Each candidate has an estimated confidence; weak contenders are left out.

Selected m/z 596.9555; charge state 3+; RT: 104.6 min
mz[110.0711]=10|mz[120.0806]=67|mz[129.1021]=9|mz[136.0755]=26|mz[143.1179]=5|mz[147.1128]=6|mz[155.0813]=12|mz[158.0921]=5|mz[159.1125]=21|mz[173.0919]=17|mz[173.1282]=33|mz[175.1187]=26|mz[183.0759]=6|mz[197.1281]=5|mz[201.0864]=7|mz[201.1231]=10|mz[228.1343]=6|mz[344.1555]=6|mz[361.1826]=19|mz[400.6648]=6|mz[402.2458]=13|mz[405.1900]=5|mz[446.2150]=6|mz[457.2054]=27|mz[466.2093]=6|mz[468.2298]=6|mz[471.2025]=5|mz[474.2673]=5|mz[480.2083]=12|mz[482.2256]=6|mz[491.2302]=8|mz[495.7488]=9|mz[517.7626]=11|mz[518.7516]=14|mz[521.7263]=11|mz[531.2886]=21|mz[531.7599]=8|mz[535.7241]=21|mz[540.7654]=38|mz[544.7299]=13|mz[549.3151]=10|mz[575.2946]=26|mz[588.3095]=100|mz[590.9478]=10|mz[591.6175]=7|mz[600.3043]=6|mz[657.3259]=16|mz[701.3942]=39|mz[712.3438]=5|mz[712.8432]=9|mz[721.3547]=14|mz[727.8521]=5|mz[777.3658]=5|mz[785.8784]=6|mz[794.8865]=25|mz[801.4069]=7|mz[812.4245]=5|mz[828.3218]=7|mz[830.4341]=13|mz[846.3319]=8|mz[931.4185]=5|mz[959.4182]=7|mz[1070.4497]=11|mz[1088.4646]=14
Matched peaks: no assignments
Peptide call: unknown

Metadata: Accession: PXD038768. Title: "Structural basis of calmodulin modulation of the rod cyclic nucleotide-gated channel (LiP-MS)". Source organism: Bos taurus. Digest: trypsin. For these measurements the instrument was Orbitrap Exploris 480 and fragmentation was done by HCD.